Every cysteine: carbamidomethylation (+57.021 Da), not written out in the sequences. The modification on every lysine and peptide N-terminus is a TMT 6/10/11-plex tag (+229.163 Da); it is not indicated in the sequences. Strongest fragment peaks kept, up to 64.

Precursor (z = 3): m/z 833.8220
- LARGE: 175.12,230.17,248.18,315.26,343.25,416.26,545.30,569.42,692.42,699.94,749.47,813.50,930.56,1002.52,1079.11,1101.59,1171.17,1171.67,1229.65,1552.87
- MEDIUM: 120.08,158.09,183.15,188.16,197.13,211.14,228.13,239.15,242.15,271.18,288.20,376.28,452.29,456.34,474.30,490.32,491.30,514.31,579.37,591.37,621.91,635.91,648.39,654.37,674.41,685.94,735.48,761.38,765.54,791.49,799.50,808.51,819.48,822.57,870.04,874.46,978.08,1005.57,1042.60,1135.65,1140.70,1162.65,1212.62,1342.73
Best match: LFTTVRPLIQVQLSEEQIR [99%]
Elemental formula: C110[13C]4H192N29[15N]O32
Error: +0.7 ppm
Explained intensity: 75%
Bond coverage: 16 of 18
Protein match: Unconventional myosin-XVIIIa (Myo18a, D3ZFD0)
Organism: Rattus norvegicus
Precursor neutral mass: 2498.444 Da
Residues the ladder does not order: P7-L8, S14-E15
Fragment annotation:
mz,ion
175.12,y1
288.20,y2
416.26,y3
545.30,y4
761.38,y6
874.46,y7
1002.52,y8
1101.59,y9
1229.65,y10
1342.73,y11
1552.87,y13
1005.57,y17++
1079.11,y18++
343.25,b1
490.32,b2
591.37,b3
692.42,b4
791.49,b5
474.30,b6++
579.37,b8++
635.91,b9++
699.94,b10++
749.47,b11++
813.50,b12++
870.04,b13++
978.08,b15++
1042.60,b16++
158.09,y1-NH3
271.18,y2-NH3
1212.62,y10-NH3
674.41,b4-H2O
930.56,b6-NH3
514.31,b7-NH3++
1140.70,b8-NH3
315.26,a1
183.15,int PL-CO
211.14,int PL
228.13,int QV
242.15,int IQ
452.29,int PLIQ
120.08,imm. F
230.17,tag ion
Probably co-isolated: LILPVGPAGGNQMLEQYDK, 3+, precursor 834.47. Ions: y1 376.28, b2 456.34, y2 491.30, b3 569.42, y3 654.37, b5 765.54, b6 822.57

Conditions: Sample species: Rattus norvegicus. Experimental condition: material: whole brain. Digestion of the proteins employed trypsin. MS2 spectra: HCD, acquired on Orbitrap Fusion.